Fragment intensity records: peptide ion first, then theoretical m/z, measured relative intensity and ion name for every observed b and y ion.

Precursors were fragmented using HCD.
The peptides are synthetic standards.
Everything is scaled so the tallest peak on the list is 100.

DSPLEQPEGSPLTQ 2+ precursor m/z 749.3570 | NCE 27
147.076/38 y1
203.066/1 b2
248.124/43 y2
300.119/6 b3
361.208/1 y3
413.203/14 b4
458.261/45 y4
542.246/29 b5
545.293/5 y5
602.314/5 y6
670.304/29 b6
731.357/4 y7
767.357/2 b7
828.410/100 y8
896.400/2 b8
953.421/2 b9
956.468/18 y9
1040.453/12 b10
1085.511/2 y10
1250.590/4 b12
1351.638/4 b13

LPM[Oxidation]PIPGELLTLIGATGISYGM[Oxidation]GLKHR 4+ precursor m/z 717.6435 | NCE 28
175.119/5 y1
211.144/6 b2
526.280/5 y15+++
568.316/7 b5
589.311/7 y10++
617.822/15 y11++
668.346/17 y12++
732.375/100 y14++
788.917/46 y15++
845.459/20 y16++
851.433/17 b8
895.983/21 y17++
964.517/12 b9
1291.733/5 b12

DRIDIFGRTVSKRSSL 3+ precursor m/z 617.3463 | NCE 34
132.102/97 y1
219.134/20 y2
272.135/22 b2
339.201/19 y6++
385.219/16 b3
487.264/39 b8++
500.246/82 b4
537.788/16 b9++
545.820/10 y10++
613.330/36 b5
619.354/37 y11++
675.896/100 y12++
677.394/32 y6
733.410/48 y13++
760.399/12 b6
776.462/17 y7
789.952/44 y14++
877.510/65 y8

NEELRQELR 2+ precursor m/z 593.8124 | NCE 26
175.119/23 y1
244.093/6 b2
288.203/100 y2
373.135/5 b3
407.748/30 y6++
417.246/2 y3
450.215/1 b7++
472.270/24 y7++
486.219/1 b4
506.757/1 b8++
536.791/2 y8++
545.304/7 y4
899.422/62 b7
1012.506/13 b8